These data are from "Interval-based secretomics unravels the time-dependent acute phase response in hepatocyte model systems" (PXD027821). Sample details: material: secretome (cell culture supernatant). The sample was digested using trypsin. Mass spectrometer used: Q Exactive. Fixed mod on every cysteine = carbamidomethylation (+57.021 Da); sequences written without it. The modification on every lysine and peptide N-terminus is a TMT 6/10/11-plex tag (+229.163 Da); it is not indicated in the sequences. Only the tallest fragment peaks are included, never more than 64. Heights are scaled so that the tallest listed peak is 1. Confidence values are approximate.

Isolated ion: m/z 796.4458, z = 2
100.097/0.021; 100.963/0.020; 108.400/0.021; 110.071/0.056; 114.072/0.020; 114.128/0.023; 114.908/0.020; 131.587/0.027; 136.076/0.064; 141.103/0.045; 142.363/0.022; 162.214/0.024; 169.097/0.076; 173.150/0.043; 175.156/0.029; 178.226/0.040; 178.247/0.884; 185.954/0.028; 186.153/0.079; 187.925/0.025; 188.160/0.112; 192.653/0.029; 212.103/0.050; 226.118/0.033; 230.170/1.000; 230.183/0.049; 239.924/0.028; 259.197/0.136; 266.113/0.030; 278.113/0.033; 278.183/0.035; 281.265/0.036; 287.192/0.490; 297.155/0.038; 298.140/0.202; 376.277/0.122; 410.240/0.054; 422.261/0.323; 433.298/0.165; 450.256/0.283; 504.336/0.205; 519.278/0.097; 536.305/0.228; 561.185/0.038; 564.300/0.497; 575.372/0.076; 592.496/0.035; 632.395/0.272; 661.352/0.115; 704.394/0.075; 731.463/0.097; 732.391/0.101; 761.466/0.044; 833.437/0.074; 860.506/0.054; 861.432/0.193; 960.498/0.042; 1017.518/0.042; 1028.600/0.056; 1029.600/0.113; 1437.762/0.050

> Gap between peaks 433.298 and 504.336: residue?
gap=71.038; residue=alanine (A); residue mass=71.037

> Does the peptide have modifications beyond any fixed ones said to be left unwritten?
None.

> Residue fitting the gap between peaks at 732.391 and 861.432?
Peak-to-peak difference 129.041; matches glutamate (E), residue mass 129.043.

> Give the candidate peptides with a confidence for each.
GYNPAEVGAAGK (near certain)

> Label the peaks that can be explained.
{"230.170": "intact tag", "564.300": "b3", "287.192": "b1", "422.261": "a2", "450.256": "b2", "632.395": "y5", "536.305": "a3", "504.336": "y3", "298.140": "internal-PAE", "861.432": "b6", "433.298": "y2", "259.197": "a1", "376.277": "y1", "661.352": "b4", "732.391": "b5", "731.463": "y6", "575.372": "y4", "169.097": "internal-PA", "704.394": "a5", "833.437": "a6", "136.076": "imm(Y)", "1028.600": "y9", "860.506": "y7", "212.103": "internal-NP", "141.103": "internal-PA-CO", "1017.518": "b8", "960.498": "b7", "278.113": "internal-YN"}

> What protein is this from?
Translation initiation factor eIF2B subunit epsilon (EIF2B5, Q13144), residues 482 to 493.

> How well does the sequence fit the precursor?
The mass error is -0.1 ppm, as the calculated m/z is 796.4459.

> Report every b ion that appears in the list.
b1, b2, b3, b4, b5, b6, b7 and b8.